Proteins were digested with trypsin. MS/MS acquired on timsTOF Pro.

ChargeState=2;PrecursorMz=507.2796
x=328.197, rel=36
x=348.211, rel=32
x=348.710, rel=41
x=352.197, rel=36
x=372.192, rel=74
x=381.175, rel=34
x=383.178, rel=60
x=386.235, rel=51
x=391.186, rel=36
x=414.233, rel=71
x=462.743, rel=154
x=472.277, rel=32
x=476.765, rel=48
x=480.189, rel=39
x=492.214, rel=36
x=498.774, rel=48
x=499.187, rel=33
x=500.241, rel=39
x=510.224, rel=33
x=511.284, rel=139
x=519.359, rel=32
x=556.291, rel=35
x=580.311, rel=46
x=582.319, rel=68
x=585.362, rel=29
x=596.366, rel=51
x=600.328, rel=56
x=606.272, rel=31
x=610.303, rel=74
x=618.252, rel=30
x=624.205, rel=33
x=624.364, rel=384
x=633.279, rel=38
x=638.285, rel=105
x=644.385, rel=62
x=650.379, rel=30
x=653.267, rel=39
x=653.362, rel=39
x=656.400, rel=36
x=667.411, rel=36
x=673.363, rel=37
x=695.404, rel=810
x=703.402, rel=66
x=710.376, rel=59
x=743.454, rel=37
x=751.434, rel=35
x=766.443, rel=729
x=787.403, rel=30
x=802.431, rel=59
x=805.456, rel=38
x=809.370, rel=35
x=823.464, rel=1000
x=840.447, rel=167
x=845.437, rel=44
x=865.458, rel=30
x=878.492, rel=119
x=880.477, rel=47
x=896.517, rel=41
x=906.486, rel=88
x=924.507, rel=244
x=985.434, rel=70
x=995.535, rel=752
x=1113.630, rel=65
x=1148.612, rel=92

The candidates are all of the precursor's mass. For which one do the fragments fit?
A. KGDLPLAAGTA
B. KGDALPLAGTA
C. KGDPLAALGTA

Selected: A, KGDLPLAAGTA.

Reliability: 99%
What each peak is:
600.33 y7
414.23 b4
511.28 b5
624.36 b6
695.40 b7
348.21 b7²⁺
766.44 b8
823.46 b9
924.51 b10
372.19 y5-H2O
582.32 y7-H2O
805.46 b9-H2O
906.49 b10-H2O
386.24 a4
667.41 a7
896.52 a10
498.77 parent-NH3²⁺